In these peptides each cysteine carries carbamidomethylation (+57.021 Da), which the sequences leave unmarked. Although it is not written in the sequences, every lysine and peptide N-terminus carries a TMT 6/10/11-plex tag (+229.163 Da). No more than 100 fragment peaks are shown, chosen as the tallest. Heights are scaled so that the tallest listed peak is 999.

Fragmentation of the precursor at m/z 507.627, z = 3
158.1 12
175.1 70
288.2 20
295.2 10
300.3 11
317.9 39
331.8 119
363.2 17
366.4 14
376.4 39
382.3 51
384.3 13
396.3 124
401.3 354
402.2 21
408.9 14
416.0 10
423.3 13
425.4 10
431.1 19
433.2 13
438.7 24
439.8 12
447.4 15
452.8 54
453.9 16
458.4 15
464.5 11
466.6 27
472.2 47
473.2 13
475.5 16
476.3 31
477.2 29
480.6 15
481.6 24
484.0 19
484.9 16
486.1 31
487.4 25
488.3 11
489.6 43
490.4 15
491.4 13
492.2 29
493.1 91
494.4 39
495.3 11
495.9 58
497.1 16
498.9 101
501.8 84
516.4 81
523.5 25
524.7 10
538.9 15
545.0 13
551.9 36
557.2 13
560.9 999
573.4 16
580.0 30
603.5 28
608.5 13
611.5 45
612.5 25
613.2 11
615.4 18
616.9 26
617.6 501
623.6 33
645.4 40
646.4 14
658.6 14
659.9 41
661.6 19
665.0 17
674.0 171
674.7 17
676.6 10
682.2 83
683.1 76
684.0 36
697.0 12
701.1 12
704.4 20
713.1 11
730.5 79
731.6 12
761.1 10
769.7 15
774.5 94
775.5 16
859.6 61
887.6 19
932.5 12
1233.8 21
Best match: RFEELTN[Deamidated]LIR, high
Modified residues: deamidation on N7
Formula: C65[13C]4H114N17[15N]O20
Cleavages seen: 7 of 9
Residues the ladder does not order: R1-E3
Annotated peaks:
175.1,y1
401.3,y3
516.4,y4
730.5,y6
859.6,y7
331.8,b3^2+
396.3,b4^2+
452.8,b5^2+
560.9,b7^2+
1233.8,b8
674.0,b9^2+
645.4,b3-NH3
774.5,b4-NH3
494.4,b6-H2O^2+
551.9,b7-H2O^2+
617.6,b8^2+ or y5
501.8,parent-H2O^3+
402.2,y3 isotope
646.4,b3-NH3 isotope
731.6,y6 isotope
775.5,b4-NH3 isotope

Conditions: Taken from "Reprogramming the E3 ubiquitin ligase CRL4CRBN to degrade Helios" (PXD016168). Sample: Homo sapiens. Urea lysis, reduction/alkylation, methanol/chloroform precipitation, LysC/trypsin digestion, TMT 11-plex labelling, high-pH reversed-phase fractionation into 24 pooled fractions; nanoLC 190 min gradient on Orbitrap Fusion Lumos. Recorded for this sample: run type: fraction series; strain: Jurkat; material: cells; health: T-cell acute lymphoblastic leukemia cell line; time: 4 hours; tmt channels: vehicle (DMSO) x3, ALV1 1 µM, ALV2 1 µM; fraction: 20. Proteins were cut into peptides with trypsin. Mass spectrometer: Orbitrap Fusion Lumos. Fragmentation method: CID. Fragment m/z values are accurate only to about 0.5.